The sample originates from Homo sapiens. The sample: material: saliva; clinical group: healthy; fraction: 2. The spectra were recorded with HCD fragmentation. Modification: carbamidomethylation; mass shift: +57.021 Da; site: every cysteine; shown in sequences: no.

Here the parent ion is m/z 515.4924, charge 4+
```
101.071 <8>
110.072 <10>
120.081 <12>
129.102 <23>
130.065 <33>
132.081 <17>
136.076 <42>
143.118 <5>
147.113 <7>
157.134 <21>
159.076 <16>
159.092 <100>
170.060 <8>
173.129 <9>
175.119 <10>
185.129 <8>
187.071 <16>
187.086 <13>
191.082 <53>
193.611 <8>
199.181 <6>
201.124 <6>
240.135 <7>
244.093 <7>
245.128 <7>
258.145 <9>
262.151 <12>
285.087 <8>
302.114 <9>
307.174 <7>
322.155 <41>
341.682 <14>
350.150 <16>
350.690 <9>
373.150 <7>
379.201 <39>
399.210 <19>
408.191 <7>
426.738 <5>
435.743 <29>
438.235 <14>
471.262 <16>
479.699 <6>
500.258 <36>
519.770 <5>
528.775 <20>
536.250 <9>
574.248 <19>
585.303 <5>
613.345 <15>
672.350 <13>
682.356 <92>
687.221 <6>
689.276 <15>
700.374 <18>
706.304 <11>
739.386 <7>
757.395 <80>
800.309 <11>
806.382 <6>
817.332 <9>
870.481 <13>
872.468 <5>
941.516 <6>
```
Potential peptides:
1. (carb)-Q(deam)KICDQWDALGSLTHSR, probability 0.65
2. (carb)-QKICDQ(deam)WDALGSLTHSR, probability 0.15
3. (carb)-QKICDQWDALGSLTHSR at M+1, probability 0.05
Species: Homo sapiens
Peak annotations, assuming the first: 101.07 imm Q; 110.07 imm H; 157.13 int(AL-CO); 159.08 int(DA-CO); 159.09 imm W; 173.13 int(SL-CO); 175.12 y1; 185.13 int(AL); 187.07 int(DA); 201.12 int(SL); 240.14 int(LGS-H2O); 244.09 int(DQ); 258.15 int(LGS); 262.15 y2; 302.11 int(WD); 307.17 y5^2+; 341.68 y6-H2O^2+; 350.69 y6^2+; 373.15 int(WDA); 379.20 y7^2+; 399.21 y3; 426.74 y8-H2O^2+; 435.74 y8^2+; 471.26 y9^2+; 500.26 y4; 519.77 y10-H2O^2+; 528.78 y10^2+; 613.35 y5; 700.37 y6; 739.39 y7-H2O; 757.40 y7; 870.48 y8; 941.52 y9